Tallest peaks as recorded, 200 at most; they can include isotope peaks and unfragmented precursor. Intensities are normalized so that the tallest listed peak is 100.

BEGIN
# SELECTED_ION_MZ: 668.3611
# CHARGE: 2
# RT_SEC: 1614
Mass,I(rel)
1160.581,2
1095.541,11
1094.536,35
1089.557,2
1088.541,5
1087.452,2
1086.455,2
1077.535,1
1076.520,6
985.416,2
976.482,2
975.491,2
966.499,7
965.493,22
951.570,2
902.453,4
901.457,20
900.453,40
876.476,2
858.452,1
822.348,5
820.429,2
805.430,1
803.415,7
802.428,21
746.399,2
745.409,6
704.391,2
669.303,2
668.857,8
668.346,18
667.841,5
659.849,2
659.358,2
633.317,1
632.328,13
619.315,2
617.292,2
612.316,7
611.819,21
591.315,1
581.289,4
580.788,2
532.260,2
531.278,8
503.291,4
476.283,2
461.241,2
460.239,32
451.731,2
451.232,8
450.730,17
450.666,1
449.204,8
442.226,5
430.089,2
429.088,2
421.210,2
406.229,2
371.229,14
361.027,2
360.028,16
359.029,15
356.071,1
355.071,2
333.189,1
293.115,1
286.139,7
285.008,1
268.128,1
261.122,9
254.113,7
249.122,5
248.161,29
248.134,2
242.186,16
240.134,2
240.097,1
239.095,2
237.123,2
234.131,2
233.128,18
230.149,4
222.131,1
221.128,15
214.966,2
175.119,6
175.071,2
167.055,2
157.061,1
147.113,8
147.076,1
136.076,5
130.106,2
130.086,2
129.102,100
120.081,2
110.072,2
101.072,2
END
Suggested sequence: IKEYGITAPDTK
ID confidence: almost certain
Other candidates: nothing close
Mods: none
Bond coverage: 10 of 11
Precursor neutral mass: 1334.708 Da
Peak identities:
129.102 → y1-H2O+
1094.536 → y10+
460.239 → y4+
248.161 → y2+
965.493 → y9+
802.428 → y8+
611.819 → y11++
242.186 → b2+
371.229 → b3+
632.328 → y6+
1095.541 → y10+ iso1
531.278 → y5+
147.113 → y1+
966.499 → y9+ iso1
612.316 → y11++ iso1
1076.520 → y10-H2O+
745.409 → y7+
136.076 → Y immonium
442.226 → y4-H2O+
230.149 → y2-H2O+
130.106 → y1-H2O+ iso1
130.086 → y1-NH3+
659.358 → precursor-H2O++
876.476 → b8+
704.391 → b6+
659.849 → precursor-NH3++
461.241 → y4+ iso1
421.210 → int. KEY
293.115 → int. EY
591.315 → b5+

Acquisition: The proteins were cleaved with trypsin. The instrument was Q Exactive HF.